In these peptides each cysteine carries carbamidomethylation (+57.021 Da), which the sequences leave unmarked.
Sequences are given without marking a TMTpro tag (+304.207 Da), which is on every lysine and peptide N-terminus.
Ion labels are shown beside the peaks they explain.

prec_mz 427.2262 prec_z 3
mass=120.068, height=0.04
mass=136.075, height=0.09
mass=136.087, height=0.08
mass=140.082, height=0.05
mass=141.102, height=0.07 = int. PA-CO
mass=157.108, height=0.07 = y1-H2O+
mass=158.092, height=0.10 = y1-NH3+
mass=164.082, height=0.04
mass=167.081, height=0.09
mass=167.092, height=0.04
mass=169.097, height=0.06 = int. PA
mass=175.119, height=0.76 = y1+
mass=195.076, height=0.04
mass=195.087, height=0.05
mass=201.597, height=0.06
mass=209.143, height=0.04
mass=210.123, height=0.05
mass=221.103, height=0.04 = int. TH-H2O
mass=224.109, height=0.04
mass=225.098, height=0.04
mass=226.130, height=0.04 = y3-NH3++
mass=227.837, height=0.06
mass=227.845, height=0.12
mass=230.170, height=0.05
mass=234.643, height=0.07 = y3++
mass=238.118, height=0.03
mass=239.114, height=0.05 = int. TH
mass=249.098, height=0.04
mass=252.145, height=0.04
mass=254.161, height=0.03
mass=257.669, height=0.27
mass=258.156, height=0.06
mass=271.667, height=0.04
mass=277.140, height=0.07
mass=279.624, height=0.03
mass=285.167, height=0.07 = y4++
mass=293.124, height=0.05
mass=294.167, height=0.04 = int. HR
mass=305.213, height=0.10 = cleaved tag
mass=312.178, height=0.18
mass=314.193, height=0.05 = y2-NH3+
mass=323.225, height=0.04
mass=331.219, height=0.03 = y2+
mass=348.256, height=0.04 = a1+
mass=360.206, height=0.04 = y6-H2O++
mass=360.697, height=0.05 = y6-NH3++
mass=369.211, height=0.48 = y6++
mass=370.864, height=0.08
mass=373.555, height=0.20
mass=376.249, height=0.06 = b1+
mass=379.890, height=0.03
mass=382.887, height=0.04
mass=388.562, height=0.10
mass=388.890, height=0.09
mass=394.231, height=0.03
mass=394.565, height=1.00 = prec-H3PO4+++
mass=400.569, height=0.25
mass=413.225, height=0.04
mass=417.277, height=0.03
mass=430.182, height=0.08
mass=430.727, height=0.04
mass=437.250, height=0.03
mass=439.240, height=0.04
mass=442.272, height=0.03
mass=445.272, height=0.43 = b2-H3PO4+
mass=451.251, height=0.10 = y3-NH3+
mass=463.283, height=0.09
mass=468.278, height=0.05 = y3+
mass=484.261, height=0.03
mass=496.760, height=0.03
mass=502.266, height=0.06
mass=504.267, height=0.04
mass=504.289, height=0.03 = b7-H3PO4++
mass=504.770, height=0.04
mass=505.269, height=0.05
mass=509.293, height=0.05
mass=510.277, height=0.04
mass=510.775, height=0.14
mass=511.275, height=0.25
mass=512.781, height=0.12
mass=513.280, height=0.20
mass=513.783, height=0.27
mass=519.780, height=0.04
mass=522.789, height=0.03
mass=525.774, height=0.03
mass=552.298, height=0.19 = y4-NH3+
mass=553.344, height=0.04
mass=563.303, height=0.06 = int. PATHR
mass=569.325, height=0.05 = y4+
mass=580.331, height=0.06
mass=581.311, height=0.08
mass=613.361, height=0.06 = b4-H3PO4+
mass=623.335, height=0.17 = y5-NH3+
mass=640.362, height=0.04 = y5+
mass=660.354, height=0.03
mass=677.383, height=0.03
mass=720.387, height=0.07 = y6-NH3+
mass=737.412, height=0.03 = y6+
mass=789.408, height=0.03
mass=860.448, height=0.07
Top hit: AS[+79.9663]PATHRR
Confidence in the match: 0.99
Elemental formula: C44[13C]7H88N17[15N]2O17P | Monoisotopic mass: 1278.6519 Da | Precursor mass error: +3.8 ppm | Protein match: Serine/arginine repetitive matrix protein 2 (SRRM2, Q9UQ35) | Observed mass: 1278.657 Da

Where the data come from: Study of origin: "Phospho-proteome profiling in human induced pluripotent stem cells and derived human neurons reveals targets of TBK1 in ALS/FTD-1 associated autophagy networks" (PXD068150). Organism of origin: Homo sapiens. Conditions of this sample: method: TMTpro 18-plex, Orbitrap HCD MS2. Proteins were cut into peptides with trypsin. MS2 fragmentation method: HCD.